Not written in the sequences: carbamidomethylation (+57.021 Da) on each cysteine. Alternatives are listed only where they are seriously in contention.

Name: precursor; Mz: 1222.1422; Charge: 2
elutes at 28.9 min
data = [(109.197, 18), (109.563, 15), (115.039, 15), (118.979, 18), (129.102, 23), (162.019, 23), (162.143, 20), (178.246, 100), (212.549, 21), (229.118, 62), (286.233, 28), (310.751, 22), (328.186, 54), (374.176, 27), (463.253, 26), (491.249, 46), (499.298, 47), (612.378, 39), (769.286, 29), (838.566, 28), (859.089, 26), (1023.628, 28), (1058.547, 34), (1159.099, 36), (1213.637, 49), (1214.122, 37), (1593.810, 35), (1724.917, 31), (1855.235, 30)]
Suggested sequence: VEVYVENQEDKSGQLILSHKK
Certainty: 0.90
Mods: none; Chemical formula: C107H175N29O36; Error: -2.3 ppm; Matched intensity: 45%; Bonds covered: 7 of 20; Observed mass: 2442.270 Da
Interpreted peaks: 499.298 y4 | 612.378 y5 | 1023.628 y9 | 1724.917 y15 | 1058.547 y18^2 | 229.118 b2 | 328.186 b3 | 491.249 b4 | 129.102 y1-H2O | 463.253 a4 | 1213.637 precursor-NH3^2

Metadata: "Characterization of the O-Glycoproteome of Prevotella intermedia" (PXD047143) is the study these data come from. The sample was obtained from Prevotella intermedia ATCC 25611 = DSM 20706. Experimental condition: strain: ATCC 25611. The protein sample was treated with trypsin for digestion. The experiment used Orbitrap Fusion Lumos as its mass spectrometer.